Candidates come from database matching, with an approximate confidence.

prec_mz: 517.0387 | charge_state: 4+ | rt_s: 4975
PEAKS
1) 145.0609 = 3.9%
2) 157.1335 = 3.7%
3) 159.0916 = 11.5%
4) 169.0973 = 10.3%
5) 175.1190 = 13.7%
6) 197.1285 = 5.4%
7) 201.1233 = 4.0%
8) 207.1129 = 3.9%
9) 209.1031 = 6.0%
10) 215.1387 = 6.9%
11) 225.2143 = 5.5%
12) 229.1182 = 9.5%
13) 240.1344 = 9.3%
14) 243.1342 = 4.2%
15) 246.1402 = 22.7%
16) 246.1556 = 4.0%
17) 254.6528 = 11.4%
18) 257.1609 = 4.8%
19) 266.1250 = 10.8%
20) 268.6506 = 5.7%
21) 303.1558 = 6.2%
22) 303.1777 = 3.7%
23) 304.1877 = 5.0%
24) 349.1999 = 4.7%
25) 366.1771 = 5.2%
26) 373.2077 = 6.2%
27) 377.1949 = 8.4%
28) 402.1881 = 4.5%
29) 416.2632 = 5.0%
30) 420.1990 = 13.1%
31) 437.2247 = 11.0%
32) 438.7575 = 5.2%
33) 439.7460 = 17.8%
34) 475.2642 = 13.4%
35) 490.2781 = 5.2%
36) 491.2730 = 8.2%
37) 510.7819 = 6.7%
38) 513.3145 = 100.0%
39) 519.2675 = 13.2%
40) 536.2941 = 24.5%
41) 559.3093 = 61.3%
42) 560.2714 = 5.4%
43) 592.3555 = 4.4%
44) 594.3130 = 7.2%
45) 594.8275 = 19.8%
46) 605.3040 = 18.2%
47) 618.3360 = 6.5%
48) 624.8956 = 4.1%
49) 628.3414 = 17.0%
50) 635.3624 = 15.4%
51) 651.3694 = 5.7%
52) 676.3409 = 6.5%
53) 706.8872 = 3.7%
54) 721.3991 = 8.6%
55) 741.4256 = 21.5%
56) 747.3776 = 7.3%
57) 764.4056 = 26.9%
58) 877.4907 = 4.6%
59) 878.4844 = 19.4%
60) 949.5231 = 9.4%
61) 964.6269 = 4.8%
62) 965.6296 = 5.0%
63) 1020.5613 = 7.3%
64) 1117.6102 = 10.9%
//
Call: HQK[+43.0058]VVEIAPAAHLDPQLR (0.90)
Mods: carbamylation on K3 | Chemical formula: C91H149N29O26 | Monoisotopic mass: 2064.1229 Da | Precursor mass error: +1.4 ppm | Share of listed intensity explained: 79% | Species: Homo sapiens | Neutral mass: 2064.126 Da
Ion assignments:
ion	m/z
y_1	175.1190
y_3	416.2632
y_4	513.3145
y_4++	257.1609
y_5	628.3414
y_6	741.4256
y_7	878.4844
y_7++	439.7460
y_8	949.5231
y_8++	475.2642
y_9	1020.5613
y_9++	510.7819
y_10	1117.6102
y_10++	559.3093
y_10+++	373.2077
y_11++	594.8275
y_12++	651.3694
b_2	266.1250
b_3	437.2247
b_4	536.2941
b_4++	268.6506
b_5	635.3624
b_6	764.4056
b_7	877.4907
b_9+++	349.1999
y_13-H2O++	706.8872
b_3-NH3	420.1990
b_4-NH3	519.2675
b_5-NH3	618.3360
b_6-NH3	747.3776
internal AP	169.0973
internal VE-CO	201.1233
internal AH	209.1031
internal EI-CO	215.1387
internal VE	229.1182
internal APA	240.1344
internal EI	243.1342
internal HLD	366.1771
internal PAAH	377.1949
internal PAAHL	490.2781
internal PAAHLD	605.3040

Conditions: The sample was obtained from Homo sapiens. Experimental condition: strain: SH-SY5Y; material: cells; genotype: stably expressing Tau minigene; treatment: GAPDH mRNA probe pull-down (control); extract: RNA antisense purification after UV crosslinking. Enzymatic digestion was performed using trypsin. Mass spectrometer: Q Exactive HF. Fragmentation method: HCD.